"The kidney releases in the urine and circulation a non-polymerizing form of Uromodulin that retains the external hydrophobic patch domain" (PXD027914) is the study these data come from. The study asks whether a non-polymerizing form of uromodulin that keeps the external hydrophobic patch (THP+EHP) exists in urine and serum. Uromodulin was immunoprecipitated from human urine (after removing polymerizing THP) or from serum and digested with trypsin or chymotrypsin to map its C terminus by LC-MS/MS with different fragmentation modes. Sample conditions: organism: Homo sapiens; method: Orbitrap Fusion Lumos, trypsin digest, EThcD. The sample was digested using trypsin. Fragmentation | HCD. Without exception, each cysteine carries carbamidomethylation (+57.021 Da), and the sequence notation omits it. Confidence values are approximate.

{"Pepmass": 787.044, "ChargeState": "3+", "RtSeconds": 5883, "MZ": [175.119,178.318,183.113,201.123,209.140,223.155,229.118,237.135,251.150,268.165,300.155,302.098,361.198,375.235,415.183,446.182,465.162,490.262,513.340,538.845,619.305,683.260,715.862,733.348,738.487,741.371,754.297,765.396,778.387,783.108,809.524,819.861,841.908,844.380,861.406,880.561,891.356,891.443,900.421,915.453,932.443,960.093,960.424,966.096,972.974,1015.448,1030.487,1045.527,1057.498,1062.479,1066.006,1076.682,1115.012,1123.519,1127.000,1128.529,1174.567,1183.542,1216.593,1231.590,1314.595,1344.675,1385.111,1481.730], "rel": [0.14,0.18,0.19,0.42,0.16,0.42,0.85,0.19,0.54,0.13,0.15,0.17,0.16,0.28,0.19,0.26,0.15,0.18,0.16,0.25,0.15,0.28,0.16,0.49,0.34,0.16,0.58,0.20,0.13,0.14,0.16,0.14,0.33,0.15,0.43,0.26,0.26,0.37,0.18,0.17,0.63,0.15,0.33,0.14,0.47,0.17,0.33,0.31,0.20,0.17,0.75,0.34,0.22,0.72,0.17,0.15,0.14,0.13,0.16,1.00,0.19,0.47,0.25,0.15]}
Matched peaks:
- y1+, 175.119
- a2+, 201.123
- int. HL-CO, 223.155
- b2+, 229.118
- int. HL, 251.150
- b3+, 300.155
- int. DAD, 302.098
- y3+, 375.235
- b4+, 415.183
- int. DADY, 465.162
- y4+, 490.262
- y5+, 619.305
- y6+, 733.348
- y13++, 741.371
- y15++, 841.908
- y7-NH3+, 844.380
- y7+, 861.406
- y16++, 891.443
- y8+, 932.443
- y17++, 972.974
- b9+, 1015.448
- y18++, 1030.487
- y9+, 1045.527
- y19-NH3++, 1057.498
- y19++, 1066.006
- y20-NH3++, 1115.012
- y20++, 1123.519
- b10+, 1128.529
- y10+, 1174.567
- y11+, 1231.590
- b12+, 1314.595
- y12+, 1344.675
- y13+, 1481.730
Ranked matches:
1. IDADYVNSHLGELAQNEDLSR (0.99)
Modified residues: none
Formula: C99H155N29O38
Intensity explained: 64%
Bonds covered: 18 of 20
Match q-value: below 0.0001
Neutral mass: 2358.110 Da
Order taken from the database: N7-S8, L19-S20
Looks chimeric with: HVIKAEEDELDDEDPFADLRDTSAAAPVAAPKPVAVK/5 at m/z 786.80, with b2+ 237.135, y5+ 513.340, y7+ 738.487, y8+ 809.524, y9+ 880.561, y11+ 1076.682